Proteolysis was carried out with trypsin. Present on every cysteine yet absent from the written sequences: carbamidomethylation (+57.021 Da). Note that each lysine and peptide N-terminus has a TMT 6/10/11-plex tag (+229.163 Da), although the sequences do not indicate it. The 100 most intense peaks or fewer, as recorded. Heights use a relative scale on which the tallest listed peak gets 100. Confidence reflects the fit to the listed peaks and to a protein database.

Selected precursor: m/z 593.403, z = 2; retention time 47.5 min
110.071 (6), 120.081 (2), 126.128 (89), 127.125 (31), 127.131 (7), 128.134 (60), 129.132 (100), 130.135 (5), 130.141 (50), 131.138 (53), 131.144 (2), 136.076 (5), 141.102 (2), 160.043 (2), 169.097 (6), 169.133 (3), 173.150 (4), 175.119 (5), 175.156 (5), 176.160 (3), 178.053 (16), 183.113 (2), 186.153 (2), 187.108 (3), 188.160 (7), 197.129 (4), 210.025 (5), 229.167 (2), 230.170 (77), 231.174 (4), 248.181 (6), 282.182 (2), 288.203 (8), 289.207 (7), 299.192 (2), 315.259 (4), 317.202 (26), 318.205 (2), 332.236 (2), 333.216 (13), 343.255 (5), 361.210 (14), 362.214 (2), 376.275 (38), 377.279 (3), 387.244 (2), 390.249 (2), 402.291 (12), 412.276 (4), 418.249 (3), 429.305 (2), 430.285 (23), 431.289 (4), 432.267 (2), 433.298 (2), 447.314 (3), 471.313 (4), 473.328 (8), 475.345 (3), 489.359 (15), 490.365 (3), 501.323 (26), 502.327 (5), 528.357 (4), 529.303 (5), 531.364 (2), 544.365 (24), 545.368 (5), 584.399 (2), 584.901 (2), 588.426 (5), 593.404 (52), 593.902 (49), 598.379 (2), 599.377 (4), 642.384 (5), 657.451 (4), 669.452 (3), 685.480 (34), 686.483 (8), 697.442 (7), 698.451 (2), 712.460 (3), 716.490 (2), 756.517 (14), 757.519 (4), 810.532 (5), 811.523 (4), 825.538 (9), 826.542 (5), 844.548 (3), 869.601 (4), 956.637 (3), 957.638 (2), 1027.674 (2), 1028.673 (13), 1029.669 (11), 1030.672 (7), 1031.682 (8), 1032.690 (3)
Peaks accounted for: 376.275 (y1), 489.359 (y2), 588.426 (y3), 685.480 (y4), 756.517 (y5), 869.601 (y6), 317.202 (b1), 430.285 (b2), 501.323 (b3), 598.379 (b4), 697.442 (b5), 810.532 (b6), 412.276 (b2-H2O), 402.291 (a2), 473.328 (a3), 669.452 (a5), 584.399 (prec-H2O 2+), 593.404 (prec 2+), 282.182 (IAP internal), 230.170 (intact tag), 126.128 (reporter ion), 127.125 (reporter ion), 127.131 (reporter ion), 128.134 (reporter ion), 129.132 (reporter ion), 130.135 (reporter ion), 130.141 (reporter ion), 131.138 (reporter ion), 131.144 (reporter ion), 231.174 (intact tag M+1), 318.205 (b1 M+1), 377.279 (y1 M+1), 431.289 (b2 M+1), 490.365 (y2 M+1), 502.327 (b3 M+1), 584.901 (prec-H2O 2+ M+1), 593.902 (prec 2+ M+1), 686.483 (y4 M+1), 698.451 (b5 M+1), 757.519 (y5 M+1)
Putative peptide: SIAPVLK
ID confidence: very high
Modified residues: only the fixed ones
Elemental formula: C50[13C]8H102N10[15N]2O13
Bonds covered: 6 of 6
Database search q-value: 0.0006
Order not fixed by the main ion series: none